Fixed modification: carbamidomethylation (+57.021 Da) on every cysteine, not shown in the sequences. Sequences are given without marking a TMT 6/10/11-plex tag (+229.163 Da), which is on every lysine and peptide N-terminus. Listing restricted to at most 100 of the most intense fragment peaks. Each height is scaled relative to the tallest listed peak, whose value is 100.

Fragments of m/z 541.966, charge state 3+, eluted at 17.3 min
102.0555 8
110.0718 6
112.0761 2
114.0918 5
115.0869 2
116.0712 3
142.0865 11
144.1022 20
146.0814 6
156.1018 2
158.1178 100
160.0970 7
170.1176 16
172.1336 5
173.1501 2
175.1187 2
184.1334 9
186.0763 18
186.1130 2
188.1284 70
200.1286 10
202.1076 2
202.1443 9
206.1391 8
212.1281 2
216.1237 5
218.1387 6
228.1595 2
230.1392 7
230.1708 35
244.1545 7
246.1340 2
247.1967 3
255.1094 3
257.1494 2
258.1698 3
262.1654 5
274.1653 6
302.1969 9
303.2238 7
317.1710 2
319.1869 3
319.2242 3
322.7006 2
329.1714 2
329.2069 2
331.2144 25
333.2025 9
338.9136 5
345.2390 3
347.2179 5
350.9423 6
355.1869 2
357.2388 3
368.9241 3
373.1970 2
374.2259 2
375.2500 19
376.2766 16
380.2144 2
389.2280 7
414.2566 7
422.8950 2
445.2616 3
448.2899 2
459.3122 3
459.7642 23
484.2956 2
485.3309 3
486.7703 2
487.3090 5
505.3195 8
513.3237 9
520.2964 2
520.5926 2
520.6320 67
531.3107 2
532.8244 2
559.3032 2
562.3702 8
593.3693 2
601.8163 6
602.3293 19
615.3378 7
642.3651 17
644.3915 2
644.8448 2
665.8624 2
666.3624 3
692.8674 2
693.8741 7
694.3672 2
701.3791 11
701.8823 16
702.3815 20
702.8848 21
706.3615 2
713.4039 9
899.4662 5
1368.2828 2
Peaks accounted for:
y1 +K 376.2766
y2 +E 505.3195
y6 2+ 459.7642
b1 +T 331.2144
b4 +M(ox)VE 706.3615
y2-H2O 487.3090
y2-H2O 2+ 244.1545
y3-NH3 644.3915
y3-NH3 2+ 322.7006
y4-NH3 2+ 380.2144
b2-CH4SO 414.2566
b3-CH4SO 513.3237
b4-CH4SO 642.3651
b5-CH4SO 713.4039
b7-CH4SO 899.4662
a1 303.2238
precursor-CH4SO 3+ 520.6320
Imm-E 102.0555
tag ion 230.1708
Top candidate: TM(ox)VEAADREK [0.90]
Mods: oxidation on M2 | Elemental formula: C62[13C]8H120N16[15N]2O23S | Monoisotopic mass: 1622.8704 Da | Source protein: CAP-Gly domain-containing linker protein 1 (Clip1, Q922J3) | Measured neutral mass: 1622.876 Da | Stretches of unproven order: M2-E4, A5-R8

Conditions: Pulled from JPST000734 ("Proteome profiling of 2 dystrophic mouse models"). The specimen is from Mus musculus. Conditions of this sample: strain: C57BL/6 background; material: tibialis anterior muscle; health: mixed: healthy and Duchenne muscular dystrophy models; time: 80 weeks of age; multiplexed genotypes: wild type, mdx, mdx52 (3 mice each); fraction: IEF fraction 65. Cleavage enzyme: trypsin. The spectra come from Q Exactive, and fragmentation was by HCD.